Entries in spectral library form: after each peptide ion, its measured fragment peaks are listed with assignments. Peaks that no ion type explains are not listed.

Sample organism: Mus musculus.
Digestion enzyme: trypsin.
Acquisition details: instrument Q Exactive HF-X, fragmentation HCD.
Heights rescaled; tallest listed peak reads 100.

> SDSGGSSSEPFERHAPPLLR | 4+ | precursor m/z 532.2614
175.072 24 a2
175.118 19 y1
202.082 9 int SGG
203.067 36 b2
298.199 24 y5^2
498.341 13 y4
595.393 32 y5
666.877 100 y11^2
731.399 15 y12^2
738.371 9 int PFERHA
774.917 36 y13^2
818.426 35 y14^2
861.951 13 y15^2
890.455 11 y16^2
Est. probability: 99%

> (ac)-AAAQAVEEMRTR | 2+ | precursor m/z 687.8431
101.071 26 immonium Q
175.119 48 y1
185.092 100 b2
200.103 20 int AQ
256.129 91 b3
271.142 22 int AAQ
384.188 29 b4
455.224 59 b5
554.291 19 b6
560.277 20 y9^2
563.312 31 y4
595.801 23 y10^2
631.316 29 y11^2
666.318 21 b7-NH3
678.840 31 parent-H2O^2
679.338 40 parent-NH3^2
692.346 17 y5
804.360 33 y6-NH3
903.438 30 y7-NH3
974.470 46 y8-NH3
991.500 22 y8
1102.531 17 y9-NH3
Est. probability: 99%

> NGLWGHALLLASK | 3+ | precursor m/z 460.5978
110.071 41 immonium H
129.102 99 y1-H2O
130.086 40 y1-NH3
144.077 31 a2
147.113 75 y1
159.091 100 immonium W
172.072 65 b2
195.087 33 int GH
216.134 26 y2-H2O
234.145 85 y2
305.181 61 y3
381.168 25 int WGH
418.266 53 y4
426.767 81 y8^2
455.278 75 y9^2
531.358 39 y5
539.808 49 y10-NH3^2
548.320 86 y10^2
644.433 42 y6
715.473 57 y7
909.546 27 y9
Est. probability: 99%